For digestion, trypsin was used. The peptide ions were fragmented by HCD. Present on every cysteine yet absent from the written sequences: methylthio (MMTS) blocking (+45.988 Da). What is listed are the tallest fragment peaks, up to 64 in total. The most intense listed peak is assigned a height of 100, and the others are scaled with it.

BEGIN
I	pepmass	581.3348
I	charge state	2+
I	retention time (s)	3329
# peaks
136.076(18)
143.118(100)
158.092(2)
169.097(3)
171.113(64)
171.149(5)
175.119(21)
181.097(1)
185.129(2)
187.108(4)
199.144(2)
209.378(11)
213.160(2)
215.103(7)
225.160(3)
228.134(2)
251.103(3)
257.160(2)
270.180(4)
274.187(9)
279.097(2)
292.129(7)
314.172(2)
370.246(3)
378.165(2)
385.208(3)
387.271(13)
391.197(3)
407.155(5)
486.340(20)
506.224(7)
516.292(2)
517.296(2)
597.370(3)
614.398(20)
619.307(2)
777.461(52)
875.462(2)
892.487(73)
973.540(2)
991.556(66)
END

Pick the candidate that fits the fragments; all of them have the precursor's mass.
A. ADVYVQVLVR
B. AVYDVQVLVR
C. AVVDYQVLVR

The answer is C.

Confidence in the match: 99%
Peak identities:
175.119 y1
274.187 y2
387.271 y3
486.340 y4
614.398 y5
777.461 y6
892.487 y7
991.556 y8
171.113 b2
270.180 b3
385.208 b4
158.092 y1-17
257.160 y2-17
370.246 y3-17
597.370 y5-17
875.462 y7-17
973.540 y8-18
143.118 a2
171.149 int VV-28
187.108 int VD-28
199.144 int VV
213.160 int VL
215.103 int VD
228.134 int QV
251.103 int DY-28
279.097 int DY
292.129 int YQ
314.172 int VVD
378.165 int VDY
391.197 int YQV
407.155 int DYQ
506.224 int VDYQ
136.076 immonium Y